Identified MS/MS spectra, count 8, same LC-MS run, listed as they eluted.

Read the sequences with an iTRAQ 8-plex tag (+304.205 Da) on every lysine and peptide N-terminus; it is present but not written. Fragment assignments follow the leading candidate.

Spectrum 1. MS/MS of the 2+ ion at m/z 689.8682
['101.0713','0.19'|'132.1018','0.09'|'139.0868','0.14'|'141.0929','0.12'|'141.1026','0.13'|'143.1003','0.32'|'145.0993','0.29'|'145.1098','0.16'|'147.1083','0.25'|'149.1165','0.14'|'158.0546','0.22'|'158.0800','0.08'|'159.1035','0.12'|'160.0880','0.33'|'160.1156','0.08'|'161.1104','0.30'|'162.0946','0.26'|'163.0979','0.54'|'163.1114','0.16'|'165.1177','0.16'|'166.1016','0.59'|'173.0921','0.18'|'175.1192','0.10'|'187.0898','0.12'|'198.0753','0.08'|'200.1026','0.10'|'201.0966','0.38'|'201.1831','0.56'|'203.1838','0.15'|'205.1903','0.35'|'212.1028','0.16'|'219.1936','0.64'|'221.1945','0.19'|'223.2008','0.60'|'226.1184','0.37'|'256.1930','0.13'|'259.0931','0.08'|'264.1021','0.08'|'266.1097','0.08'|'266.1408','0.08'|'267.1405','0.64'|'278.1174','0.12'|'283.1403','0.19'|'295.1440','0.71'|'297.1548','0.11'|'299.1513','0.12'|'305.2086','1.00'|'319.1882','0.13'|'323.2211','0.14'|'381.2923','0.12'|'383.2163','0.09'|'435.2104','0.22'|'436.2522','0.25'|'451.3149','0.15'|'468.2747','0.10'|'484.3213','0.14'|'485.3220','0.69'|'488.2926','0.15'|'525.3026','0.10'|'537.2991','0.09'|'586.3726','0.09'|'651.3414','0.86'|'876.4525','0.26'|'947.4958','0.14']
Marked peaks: {"imm. Q": 101.0713, "y1": 132.1018, "b1": 436.2522, "b2": 537.2991, "b3": 651.3414, "b5": 876.4525, "b6": 947.4958}
Leading candidate: MTNPQAQTAI (90%)
Mass error: -0.8 ppm; Explained intensity: 12%; Organism: Acanthochromis polyacanthus

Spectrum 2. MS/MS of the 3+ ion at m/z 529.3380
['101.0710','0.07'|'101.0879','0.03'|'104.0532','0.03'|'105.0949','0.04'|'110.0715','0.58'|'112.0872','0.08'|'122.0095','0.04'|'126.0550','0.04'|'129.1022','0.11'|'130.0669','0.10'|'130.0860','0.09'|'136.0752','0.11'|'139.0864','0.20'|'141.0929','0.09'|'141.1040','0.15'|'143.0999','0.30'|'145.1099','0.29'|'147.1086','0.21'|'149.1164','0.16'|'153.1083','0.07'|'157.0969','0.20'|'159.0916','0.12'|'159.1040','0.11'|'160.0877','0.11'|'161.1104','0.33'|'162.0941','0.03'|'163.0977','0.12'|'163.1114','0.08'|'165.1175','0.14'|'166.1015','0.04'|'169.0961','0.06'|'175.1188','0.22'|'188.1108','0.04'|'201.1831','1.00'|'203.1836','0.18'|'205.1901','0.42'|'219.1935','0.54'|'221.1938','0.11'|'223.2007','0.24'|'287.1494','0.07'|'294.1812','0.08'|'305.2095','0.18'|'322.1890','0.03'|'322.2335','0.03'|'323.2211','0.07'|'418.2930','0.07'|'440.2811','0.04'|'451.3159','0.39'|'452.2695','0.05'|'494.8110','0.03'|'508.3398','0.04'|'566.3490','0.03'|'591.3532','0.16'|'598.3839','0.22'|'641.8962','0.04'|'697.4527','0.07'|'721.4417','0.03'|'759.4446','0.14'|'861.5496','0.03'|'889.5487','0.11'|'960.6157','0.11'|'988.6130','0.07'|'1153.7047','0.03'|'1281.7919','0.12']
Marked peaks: {"imm. R-NH3": 112.0872, "tag ion": 305.2095, "y1": 451.3159, "b1": 452.2695, "b6 2+": 494.8110, "b2-NH3": 591.3532, "y2": 598.3839, "y3": 697.4527, "b4-NH3": 759.4446, "a5": 861.5496, "b5": 889.5487, "b6": 988.6130}
Leading candidate: FRPALVFK (90%)
Mass error: -2.8 ppm; Explained intensity: 17%; Organism: Acanthochromis polyacanthus

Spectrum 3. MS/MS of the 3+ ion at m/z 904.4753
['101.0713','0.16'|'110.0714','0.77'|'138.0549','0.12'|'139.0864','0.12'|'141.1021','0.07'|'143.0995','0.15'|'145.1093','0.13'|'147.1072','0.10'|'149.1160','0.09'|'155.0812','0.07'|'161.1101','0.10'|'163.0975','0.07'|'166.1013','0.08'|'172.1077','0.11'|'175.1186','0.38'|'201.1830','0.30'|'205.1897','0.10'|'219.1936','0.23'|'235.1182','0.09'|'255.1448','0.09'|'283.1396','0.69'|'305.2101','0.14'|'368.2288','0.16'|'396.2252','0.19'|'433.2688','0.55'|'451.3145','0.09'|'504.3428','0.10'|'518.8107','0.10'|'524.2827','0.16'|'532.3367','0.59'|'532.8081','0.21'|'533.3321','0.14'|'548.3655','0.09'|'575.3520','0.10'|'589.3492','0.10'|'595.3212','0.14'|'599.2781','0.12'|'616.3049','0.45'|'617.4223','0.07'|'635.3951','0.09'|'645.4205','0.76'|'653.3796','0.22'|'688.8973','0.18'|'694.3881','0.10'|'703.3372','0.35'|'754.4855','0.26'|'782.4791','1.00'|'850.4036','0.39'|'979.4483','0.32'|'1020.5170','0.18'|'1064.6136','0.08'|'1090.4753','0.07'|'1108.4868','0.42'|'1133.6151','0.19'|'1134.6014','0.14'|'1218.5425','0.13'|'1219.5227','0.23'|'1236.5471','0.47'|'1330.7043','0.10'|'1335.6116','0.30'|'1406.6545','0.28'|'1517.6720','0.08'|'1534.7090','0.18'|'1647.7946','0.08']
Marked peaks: {"imm. Q": 101.0713, "imm. H": 110.0714, "PG internal": 155.0812, "y1": 175.1186, "HP internal": 235.1182, "PGQ internal": 283.1396, "tag ion": 305.2101, "PGQI internal": 396.2252, "b1": 433.2688, "a2": 504.3428, "PGQIQ internal": 524.2827, "b2": 532.3367, "b7 2+": 532.8081, "b8 2+": 589.3492, "PGQIQA internal": 595.3212, "y5-NH3": 599.2781, "y5": 616.3049, "a3": 617.4223, "b3": 645.4205, "b9 2+": 653.3796, "b10 2+": 688.8973, "y6": 703.3372, "a4": 754.4855, "b4": 782.4791, "y7": 850.4036, "y8": 979.4483, "b7": 1064.6136, "y9-H2O": 1090.4753, "y9": 1108.4868, "y10-H2O": 1218.5425, "y10-NH3": 1219.5227, "y10": 1236.5471, "y11": 1335.6116, "y12": 1406.6545, "y13-NH3": 1517.6720, "y13": 1534.7090, "y14": 1647.7946}
Leading candidate: QVIHPGQIQAVQEEFSPSQER (99%)
Mass error: +2.2 ppm; Explained intensity: 76%; Organism: Acanthochromis polyacanthus

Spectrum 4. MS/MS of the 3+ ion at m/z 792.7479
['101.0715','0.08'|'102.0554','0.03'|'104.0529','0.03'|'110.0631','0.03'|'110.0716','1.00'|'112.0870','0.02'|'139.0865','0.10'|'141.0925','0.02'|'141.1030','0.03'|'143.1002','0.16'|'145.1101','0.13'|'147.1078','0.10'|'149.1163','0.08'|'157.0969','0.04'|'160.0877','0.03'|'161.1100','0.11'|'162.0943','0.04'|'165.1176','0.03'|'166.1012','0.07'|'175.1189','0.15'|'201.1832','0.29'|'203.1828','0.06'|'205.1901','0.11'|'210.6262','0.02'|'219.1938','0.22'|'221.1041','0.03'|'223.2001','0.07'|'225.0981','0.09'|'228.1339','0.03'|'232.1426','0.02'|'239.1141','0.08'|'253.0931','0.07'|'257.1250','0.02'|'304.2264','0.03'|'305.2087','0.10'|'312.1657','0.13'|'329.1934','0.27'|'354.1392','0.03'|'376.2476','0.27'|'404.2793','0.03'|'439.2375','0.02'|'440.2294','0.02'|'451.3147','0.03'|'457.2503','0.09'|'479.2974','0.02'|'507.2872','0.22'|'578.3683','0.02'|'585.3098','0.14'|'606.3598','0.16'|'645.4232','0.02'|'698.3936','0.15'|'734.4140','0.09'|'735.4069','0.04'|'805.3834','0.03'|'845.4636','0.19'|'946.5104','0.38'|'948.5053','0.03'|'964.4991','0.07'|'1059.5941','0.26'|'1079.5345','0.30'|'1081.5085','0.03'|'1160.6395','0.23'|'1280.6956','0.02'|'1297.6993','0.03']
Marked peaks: {"imm. Q": 101.0715, "imm. E": 102.0554, "imm. M": 104.0529, "imm. H": 110.0716, "imm. R-NH3": 112.0870, "y1": 175.1189, "HT-H2O internal": 221.1041, "DH-CO internal": 225.0981, "VQ internal": 228.1339, "y2": 232.1426, "HT internal": 239.1141, "DH internal": 253.0931, "QQ internal": 257.1250, "y3-NH3": 312.1657, "y3": 329.1934, "DHT internal": 354.1392, "b1": 376.2476, "y4-H2O": 439.2375, "y4-NH3": 440.2294, "y4": 457.2503, "a2": 479.2974, "b2": 507.2872, "a3": 578.3683, "y5": 585.3098, "b3": 606.3598, "y6": 698.3936, "b4": 734.4140, "y7": 845.4636, "y8": 946.5104, "b6": 964.4991, "y9": 1059.5941, "b7": 1079.5345, "y10": 1160.6395, "y11": 1297.6993}
Leading candidate: AMVQTEDHTLTFIQQPGR (99%)
Mass error: +0.4 ppm; Explained intensity: 69%; Organism: Acanthochromis polyacanthus

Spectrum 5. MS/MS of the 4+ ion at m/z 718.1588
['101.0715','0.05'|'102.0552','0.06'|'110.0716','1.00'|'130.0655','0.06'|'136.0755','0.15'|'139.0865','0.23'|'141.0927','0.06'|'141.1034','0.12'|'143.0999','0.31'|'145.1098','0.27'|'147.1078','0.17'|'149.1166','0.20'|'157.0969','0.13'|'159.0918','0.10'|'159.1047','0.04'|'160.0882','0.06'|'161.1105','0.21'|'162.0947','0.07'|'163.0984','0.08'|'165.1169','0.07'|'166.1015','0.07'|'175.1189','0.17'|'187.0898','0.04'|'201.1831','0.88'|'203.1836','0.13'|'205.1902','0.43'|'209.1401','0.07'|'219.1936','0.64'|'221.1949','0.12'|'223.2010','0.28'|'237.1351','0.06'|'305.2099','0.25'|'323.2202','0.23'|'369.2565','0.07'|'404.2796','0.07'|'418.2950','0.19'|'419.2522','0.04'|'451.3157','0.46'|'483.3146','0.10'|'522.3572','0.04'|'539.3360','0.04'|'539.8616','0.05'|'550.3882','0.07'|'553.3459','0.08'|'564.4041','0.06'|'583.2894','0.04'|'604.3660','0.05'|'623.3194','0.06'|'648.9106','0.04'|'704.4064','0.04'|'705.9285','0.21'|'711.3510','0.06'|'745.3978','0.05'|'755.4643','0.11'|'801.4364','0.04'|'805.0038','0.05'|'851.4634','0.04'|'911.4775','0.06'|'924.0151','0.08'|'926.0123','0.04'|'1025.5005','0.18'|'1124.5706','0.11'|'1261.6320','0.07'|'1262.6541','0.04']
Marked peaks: {"imm. Q": 101.0715, "imm. H": 110.0716, "imm. Y": 136.0755, "y1": 175.1189, "b1 2+": 369.2565, "b3 2+": 483.3146, "b4 2+": 539.8616, "y5": 583.2894, "b6 2+": 648.9106, "b7 2+": 705.9285, "y6": 711.3510, "b8 2+": 755.4643, "b9 2+": 805.0038, "y9": 1025.5005, "y10": 1124.5706, "y11": 1261.6320}
Leading candidate: KLDLFANVVHVNSLQGYSTR (99%)
Mass error: -0.4 ppm; Explained intensity: 26%; Organism: Acanthochromis polyacanthus

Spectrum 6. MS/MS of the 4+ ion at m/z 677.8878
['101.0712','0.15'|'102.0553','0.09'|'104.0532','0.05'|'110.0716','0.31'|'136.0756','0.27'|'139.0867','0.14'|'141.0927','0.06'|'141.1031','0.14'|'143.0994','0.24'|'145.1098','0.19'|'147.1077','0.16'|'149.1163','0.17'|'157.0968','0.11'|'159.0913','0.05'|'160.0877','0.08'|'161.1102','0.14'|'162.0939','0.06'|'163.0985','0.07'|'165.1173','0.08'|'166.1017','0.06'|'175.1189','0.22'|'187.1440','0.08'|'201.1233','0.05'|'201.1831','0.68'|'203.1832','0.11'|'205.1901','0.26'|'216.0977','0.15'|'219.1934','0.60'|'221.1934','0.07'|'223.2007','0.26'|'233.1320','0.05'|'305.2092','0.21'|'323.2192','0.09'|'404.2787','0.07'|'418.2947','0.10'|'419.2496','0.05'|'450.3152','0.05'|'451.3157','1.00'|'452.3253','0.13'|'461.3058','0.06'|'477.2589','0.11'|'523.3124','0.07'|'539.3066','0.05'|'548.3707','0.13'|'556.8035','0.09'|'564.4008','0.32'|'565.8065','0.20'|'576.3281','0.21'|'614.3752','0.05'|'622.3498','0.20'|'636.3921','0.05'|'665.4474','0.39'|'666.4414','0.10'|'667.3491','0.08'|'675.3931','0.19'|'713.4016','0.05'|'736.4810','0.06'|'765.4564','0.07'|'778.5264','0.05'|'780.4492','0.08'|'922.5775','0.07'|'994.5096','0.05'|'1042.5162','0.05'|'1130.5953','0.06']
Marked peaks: {"imm. Q": 101.0712, "imm. E": 102.0553, "tag ion": 305.2092, "y1": 451.3157, "b1": 461.3058, "b7-H2O 2+": 556.8035, "y2": 564.4008, "b7 2+": 565.8065, "b8 2+": 622.3498, "y3": 665.4474, "b10-H2O 2+": 713.4016, "y4": 778.5264, "y6": 922.5775, "b7": 1130.5953}
Leading candidate: RPDEISQLLSQSQGSITLK (90%)
Mass error: -4.0 ppm; Explained intensity: 30%

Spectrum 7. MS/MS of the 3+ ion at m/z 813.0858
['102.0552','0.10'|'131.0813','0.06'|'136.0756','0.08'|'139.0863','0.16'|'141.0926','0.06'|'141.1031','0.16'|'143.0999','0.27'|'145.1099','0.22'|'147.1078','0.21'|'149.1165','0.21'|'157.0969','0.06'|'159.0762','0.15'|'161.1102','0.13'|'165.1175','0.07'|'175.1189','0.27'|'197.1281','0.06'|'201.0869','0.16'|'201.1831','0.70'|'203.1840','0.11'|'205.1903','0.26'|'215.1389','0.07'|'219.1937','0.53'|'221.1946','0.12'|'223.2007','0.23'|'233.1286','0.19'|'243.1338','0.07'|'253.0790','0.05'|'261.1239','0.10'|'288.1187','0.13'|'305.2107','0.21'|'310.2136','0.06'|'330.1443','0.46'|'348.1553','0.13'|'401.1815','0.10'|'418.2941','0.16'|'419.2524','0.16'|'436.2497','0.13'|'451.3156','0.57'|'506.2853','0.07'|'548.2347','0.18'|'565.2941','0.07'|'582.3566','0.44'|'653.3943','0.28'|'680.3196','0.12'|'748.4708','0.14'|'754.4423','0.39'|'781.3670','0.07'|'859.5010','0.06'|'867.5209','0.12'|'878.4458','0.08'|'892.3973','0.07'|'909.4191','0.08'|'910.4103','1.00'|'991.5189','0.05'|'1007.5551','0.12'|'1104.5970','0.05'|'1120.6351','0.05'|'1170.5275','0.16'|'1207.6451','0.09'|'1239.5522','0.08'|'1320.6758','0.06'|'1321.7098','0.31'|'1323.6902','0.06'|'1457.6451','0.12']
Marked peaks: {"imm. E": 102.0552, "imm. Y": 136.0756, "SAE internal": 288.1187, "tag ion": 305.2107, "PYS-H2O internal": 330.1443, "PYS internal": 348.1553, "b1": 436.2497, "y1": 451.3156, "PYSAE internal": 548.2347, "b2": 565.2941, "y2": 582.3566, "y3": 653.3943, "b3": 680.3196, "y4": 754.4423, "b4": 781.3670, "y5": 867.5209, "b5-H2O": 892.3973, "b5": 910.4103, "b7": 1170.5275, "b8-H2O": 1239.5522, "b10": 1457.6451}
Leading candidate: MEDTEPYSAELLTAMK (99%)
Mass error: -0.9 ppm; Explained intensity: 44%; Organism: Acanthochromis polyacanthus

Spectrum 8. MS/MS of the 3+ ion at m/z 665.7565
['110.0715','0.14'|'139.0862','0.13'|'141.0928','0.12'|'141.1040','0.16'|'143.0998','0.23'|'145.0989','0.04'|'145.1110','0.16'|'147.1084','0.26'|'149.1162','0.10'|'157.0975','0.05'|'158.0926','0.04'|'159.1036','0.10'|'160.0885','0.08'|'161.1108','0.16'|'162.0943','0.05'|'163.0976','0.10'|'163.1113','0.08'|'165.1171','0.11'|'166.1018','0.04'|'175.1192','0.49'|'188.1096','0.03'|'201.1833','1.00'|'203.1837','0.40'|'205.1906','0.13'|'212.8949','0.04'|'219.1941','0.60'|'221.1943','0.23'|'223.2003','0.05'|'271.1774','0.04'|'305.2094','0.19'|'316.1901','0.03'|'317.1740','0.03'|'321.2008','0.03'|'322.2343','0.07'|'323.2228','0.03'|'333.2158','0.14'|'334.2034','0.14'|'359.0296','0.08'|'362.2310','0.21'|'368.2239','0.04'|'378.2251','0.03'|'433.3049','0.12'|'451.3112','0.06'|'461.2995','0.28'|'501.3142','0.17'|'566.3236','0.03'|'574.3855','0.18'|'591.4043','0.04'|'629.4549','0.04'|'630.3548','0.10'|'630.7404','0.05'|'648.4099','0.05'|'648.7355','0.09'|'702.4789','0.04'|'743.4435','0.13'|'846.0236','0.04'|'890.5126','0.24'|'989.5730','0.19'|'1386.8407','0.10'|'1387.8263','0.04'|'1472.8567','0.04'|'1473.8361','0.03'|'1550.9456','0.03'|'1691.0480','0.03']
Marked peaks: {"y1-NH3": 158.0926, "y1": 175.1192, "y2-NH3": 271.1774, "tag ion": 305.2094, "b1": 362.2310, "a2": 433.3049, "b2": 461.2995, "y4": 501.3142, "b3": 574.3855, "y5": 630.3548, "y6": 743.4435, "b10-NH3 2+": 846.0236, "y7": 890.5126, "y8": 989.5730, "b10-NH3": 1691.0480}
Leading candidate: GVLKVFLENVIR (99%)
Mass error: -1.3 ppm; Explained intensity: 29%

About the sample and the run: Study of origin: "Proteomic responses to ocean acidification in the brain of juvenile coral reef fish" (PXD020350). Taxonomy: Acanthochromis polyacanthus. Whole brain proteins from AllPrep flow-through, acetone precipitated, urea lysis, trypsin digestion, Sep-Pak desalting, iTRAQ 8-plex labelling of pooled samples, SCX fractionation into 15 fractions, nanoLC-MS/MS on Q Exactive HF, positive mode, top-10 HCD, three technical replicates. The sample: material: whole brain; time: juvenile, 5 weeks old; extract: protein, tryptic peptides, SCX fractionated; mixed channels: control and elevated CO2 (short-term, long-term, inter-generational) for sensitive and tolerant parental phenotypes. Proteolysis: trypsin. The instrument was Q Exactive HF.